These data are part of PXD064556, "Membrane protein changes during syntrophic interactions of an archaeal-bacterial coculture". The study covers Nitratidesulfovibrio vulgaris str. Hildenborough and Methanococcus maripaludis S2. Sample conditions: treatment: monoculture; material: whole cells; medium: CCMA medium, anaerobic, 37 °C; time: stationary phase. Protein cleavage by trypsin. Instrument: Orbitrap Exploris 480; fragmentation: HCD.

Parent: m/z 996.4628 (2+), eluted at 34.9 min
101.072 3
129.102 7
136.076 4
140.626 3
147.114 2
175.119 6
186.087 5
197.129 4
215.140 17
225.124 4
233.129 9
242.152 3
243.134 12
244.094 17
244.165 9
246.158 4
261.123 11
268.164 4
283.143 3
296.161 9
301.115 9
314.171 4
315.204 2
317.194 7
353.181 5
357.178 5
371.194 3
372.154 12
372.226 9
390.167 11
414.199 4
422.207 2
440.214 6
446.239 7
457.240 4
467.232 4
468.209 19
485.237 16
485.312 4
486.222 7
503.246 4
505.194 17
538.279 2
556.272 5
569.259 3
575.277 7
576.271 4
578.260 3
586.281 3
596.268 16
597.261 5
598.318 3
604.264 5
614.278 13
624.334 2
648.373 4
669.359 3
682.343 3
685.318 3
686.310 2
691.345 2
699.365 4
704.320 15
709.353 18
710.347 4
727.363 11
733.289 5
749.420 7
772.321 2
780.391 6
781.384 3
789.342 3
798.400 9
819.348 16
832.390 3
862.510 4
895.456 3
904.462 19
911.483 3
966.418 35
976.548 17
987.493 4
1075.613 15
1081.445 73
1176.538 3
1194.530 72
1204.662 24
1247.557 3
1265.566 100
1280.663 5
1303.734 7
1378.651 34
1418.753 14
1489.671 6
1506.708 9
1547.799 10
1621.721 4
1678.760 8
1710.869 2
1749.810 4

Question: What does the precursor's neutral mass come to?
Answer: Take the m/z, subtract 1.00728, multiply what remains by 2, and you get 1990.911 Da.

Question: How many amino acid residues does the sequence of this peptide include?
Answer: 18 residues in total.

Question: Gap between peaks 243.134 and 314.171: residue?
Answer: The two peaks differ by 71.037; this matches alanine (A), residue mass 71.037.

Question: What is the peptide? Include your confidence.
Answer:
1) ELAGDQLALDFDEEEAAR	99%

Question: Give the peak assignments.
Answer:
- 101.072: imm. Q
- 175.119: y1
- 215.140: a2
- 225.124: b2-H2O
- 242.152: internal QL
- 243.134: b2
- 244.094: internal DQ
- 246.158: y2
- 296.161: b3-H2O
- 301.115: internal GDQ
- 314.171: b3
- 317.194: y3
- 353.181: b4-H2O
- 357.178: internal DQL
- 371.194: b4
- 372.154: internal AGDQ
- 414.199: internal GDQL
- 446.239: y4
- 468.209: b5-H2O
- 486.222: b5
- 575.277: y5
- 586.281: a6
- 596.268: b6-H2O
- 614.278: b6
- 686.310: y6-H2O
- 699.365: a7
- 704.320: y6
- 709.353: b7-H2O
- 727.363: b7
- 780.391: b8-H2O
- 798.400: b8
- 819.348: y7
- 911.483: b9
- 966.418: y8
- 1081.445: y9
- 1194.530: y10
- 1247.557: y11-H2O
- 1265.566: y11
- 1378.651: y12
- 1489.671: y13-NH3
- 1506.708: y13
- 1678.760: y15
- 1749.810: y16
Looks chimeric with: ANPYEDVEVNITYIGAPK/2 at m/z 997.01, with y1 147.114, b2 186.087, y2 244.165, b3 283.143, y3 315.204, y4 372.226, y5 485.312, y6 648.373, y7 749.420, b7 789.342, y9 976.548, y10 1075.613, y11 1204.662, y12 1303.734, y13 1418.753, y14 1547.799, y15 1710.869